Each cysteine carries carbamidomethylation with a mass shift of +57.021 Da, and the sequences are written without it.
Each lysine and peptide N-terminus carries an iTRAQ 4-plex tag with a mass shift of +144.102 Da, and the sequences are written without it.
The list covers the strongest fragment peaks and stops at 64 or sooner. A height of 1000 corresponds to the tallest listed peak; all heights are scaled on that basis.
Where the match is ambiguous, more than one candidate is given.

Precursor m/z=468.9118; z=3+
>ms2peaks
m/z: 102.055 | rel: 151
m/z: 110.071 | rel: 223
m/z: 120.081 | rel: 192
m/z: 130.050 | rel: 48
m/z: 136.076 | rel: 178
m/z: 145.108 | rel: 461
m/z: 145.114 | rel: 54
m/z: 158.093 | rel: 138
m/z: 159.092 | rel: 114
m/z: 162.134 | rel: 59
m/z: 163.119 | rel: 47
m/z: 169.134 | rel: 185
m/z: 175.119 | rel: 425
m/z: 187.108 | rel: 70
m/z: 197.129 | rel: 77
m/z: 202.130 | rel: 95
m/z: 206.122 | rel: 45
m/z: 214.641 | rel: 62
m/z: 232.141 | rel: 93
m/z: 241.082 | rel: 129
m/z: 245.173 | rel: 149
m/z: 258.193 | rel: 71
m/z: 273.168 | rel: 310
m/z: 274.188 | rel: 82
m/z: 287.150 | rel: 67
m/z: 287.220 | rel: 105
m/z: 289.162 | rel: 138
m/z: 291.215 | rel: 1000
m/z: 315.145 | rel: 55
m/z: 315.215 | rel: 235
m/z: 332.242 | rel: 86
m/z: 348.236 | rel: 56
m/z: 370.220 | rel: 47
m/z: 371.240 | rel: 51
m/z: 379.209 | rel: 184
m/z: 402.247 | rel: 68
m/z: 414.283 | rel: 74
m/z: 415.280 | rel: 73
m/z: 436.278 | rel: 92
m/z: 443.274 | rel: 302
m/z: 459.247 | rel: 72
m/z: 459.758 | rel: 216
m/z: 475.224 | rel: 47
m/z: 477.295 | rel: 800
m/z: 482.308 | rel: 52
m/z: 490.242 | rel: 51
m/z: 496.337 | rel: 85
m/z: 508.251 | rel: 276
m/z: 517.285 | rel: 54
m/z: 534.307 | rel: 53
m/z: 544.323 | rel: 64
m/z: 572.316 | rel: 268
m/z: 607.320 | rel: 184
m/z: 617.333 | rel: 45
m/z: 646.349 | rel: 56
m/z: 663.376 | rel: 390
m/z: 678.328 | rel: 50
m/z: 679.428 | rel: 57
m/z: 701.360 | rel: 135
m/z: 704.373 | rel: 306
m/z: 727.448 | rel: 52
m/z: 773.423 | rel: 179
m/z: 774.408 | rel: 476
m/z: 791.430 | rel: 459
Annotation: 145.108 tag ion | 175.119 y1+ | 704.373 y6+ | 443.274 b3+ | 508.251 y4+ | 572.316 b4+ | 315.215 b2+ | 120.081 imm(F) | 607.320 y5+ | 379.209 y3+ | 102.055 imm(E) | 158.093 y1-NH3+ | 701.360 b5+ | 287.220 a2+ | 202.130 b1+ | 415.280 a3+ | 544.323 a4+ | 490.242 y4-H2O+
Ranking:
  GLQEEPVEGFR (almost certain, 99%)
Modified residues: only the fixed ones
Chemical formula: C59[13C]3H97N16[15N]O20
Theoretical neutral mass: 1403.7167 Da
Explained intensity: 35%

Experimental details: Taxonomy: Mus musculus. Digestion was done with trypsin. Measurements were performed with Q Exactive as the instrument.